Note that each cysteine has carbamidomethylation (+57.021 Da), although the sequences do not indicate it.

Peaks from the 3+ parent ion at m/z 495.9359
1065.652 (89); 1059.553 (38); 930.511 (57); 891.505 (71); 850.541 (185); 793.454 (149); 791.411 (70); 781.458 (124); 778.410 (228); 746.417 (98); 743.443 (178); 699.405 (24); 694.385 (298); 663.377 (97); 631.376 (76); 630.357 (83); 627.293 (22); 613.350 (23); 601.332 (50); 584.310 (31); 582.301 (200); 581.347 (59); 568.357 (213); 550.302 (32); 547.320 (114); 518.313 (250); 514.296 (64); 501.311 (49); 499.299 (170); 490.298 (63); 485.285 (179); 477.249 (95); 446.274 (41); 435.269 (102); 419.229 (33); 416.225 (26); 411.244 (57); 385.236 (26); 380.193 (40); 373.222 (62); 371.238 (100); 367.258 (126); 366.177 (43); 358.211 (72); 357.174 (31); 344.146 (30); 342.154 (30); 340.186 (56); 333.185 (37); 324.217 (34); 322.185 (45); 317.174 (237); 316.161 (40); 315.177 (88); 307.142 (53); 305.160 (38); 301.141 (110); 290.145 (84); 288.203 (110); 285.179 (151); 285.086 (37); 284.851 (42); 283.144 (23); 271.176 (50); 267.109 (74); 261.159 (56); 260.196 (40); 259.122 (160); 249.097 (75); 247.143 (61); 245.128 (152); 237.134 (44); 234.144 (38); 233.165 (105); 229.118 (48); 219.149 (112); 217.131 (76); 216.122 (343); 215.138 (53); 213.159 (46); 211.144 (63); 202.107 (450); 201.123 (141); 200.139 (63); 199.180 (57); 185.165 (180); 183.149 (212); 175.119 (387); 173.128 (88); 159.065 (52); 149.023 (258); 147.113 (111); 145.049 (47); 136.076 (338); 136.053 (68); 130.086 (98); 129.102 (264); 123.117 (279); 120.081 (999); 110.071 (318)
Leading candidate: KYVVWDIFM(ox)LR (prob. 99%)
Mods: oxidation on M9
Molecular formula: C72H108N16O16S
Theoretical neutral mass: 1484.7850 Da
Error: +0.6 ppm
Matched intensity: 22%
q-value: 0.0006
Species: Schistosoma mansoni
Order not fixed by the main ion series: K1-V4, W5-D6, F8-M9
Interpreted peaks: 175.119: y1 +R; 288.203: y2 +L; 582.301: y4 +FM(ox); 490.298: b4; 791.411: b6 +WD; 271.176: y2-NH3; 371.238: y3-CH4SO; 283.144: y4-NH3^2+; 746.417: y6-CH4SO; 373.222: b3-H2O; 120.081: immonium F; 136.076: immonium Y
Likely interfering peptide: DKPFLLPIEHVFTITGR, 4+, precursor 496.53. Ions: 333.185: y3; 446.274: y4; 547.320: y5; 601.332: b5; 694.385: y6; 793.454: y7; 930.511: y8; 1059.553: y9

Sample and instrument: Source organism: Schistosoma mansoni. The sample: material: male head; time: adult, 45 days after mouse infection; sex: male. The enzyme used for digestion was trypsin.